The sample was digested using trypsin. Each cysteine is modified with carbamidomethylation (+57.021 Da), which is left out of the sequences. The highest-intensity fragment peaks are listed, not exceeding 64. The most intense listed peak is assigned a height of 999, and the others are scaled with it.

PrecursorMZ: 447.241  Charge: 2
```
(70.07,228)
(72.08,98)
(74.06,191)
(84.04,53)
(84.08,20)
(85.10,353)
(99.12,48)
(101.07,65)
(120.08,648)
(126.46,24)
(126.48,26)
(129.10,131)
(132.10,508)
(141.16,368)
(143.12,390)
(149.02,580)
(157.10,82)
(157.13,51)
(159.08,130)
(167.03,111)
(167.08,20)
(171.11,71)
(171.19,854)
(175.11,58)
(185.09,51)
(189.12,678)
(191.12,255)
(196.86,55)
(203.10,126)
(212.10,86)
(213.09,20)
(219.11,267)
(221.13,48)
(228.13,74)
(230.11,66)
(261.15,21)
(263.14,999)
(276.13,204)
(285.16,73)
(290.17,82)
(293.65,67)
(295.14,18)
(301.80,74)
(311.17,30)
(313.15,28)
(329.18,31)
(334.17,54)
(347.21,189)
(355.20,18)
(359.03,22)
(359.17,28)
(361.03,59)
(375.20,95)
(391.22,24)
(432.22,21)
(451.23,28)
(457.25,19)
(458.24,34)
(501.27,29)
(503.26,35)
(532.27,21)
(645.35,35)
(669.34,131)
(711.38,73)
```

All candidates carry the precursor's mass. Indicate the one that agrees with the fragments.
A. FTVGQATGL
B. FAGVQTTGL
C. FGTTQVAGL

The peptide is FAGVQTTGL (B). Ion matches (b and y): 4 for A, 8 for B and 2 for C.

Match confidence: 99%
Peak assignments:
72.08	immonium V
74.06	immonium T
84.04	immonium Q-17
101.07	immonium Q
120.08	immonium F
132.10	y1
171.11	y2-18
189.12	y2
191.12	a2
219.11	b2
228.13	internal AGV
276.13	b3
285.16	internal GVQ
290.17	y3
311.17	internal VQT-18
329.18	internal VQT
347.21	a4
375.20	b4
391.22	y4
501.27	y5-18
503.26	b5